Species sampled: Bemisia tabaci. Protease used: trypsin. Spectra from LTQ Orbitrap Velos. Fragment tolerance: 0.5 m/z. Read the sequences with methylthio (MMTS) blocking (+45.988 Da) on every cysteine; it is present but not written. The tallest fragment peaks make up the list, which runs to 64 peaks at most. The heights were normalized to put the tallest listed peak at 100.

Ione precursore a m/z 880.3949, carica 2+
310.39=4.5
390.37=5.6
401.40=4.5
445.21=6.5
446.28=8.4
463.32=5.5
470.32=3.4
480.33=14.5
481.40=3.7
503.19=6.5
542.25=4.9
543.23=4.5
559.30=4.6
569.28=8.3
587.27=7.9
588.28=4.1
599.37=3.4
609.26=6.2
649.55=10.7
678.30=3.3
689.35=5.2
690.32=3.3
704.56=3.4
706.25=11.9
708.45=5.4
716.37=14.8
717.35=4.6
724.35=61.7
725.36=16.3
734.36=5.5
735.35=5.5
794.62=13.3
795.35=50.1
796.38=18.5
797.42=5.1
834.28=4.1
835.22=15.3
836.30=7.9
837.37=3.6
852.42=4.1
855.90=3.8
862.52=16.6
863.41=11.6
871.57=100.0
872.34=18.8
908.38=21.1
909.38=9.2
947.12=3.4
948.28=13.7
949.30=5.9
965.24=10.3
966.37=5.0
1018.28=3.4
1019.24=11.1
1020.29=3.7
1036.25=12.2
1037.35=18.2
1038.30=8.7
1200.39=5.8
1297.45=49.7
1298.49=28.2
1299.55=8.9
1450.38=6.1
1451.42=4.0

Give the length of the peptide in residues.
15 residues.

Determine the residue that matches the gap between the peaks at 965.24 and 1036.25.
Between the peaks lies a gap of 71.01, matching alanine (A), for which the residue mass is 71.04.

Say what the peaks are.
724.35 (y6), 795.35 (y7), 908.38 (y8), 1037.35 (y9), 1200.39 (y10), 1297.45 (y11), 649.55 (y11 2+), 965.24 (b8), 1036.25 (b9), 1450.38 (b13), 609.26 (y5-H2O), 834.28 (b7-H2O), 835.22 (b7-NH3), 948.28 (b8-NH3), 1018.28 (b9-H2O), 1019.24 (b9-NH3), 706.25 (y6-H2O or b6-NH3), 871.57 (p-H2O 2+), 725.36 (y6 isotope), 796.38 (y7 isotope), 836.30 (b7-NH3 isotope), 909.38 (y8 isotope), 949.30 (b8-NH3 isotope), 966.37 (b8 isotope), 1038.30 (y9 isotope), 1298.49 (y11 isotope), 1451.42 (b13 isotope)

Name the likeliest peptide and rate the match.
QGCQPYEIAPTTDYK
Reliability: 90%

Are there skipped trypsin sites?
The peptide contains none.

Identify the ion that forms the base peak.
The identity of the m/z 871.57 peak is p-H2O 2+: the whole peptide after loss of water.

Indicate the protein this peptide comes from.
Peptidase C1A papain C-terminal domain-containing protein (BEMITA_LOCUS10116, A0A9P0F7T1), residues 194 to 208.

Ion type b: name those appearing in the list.
b8, b9 and b13.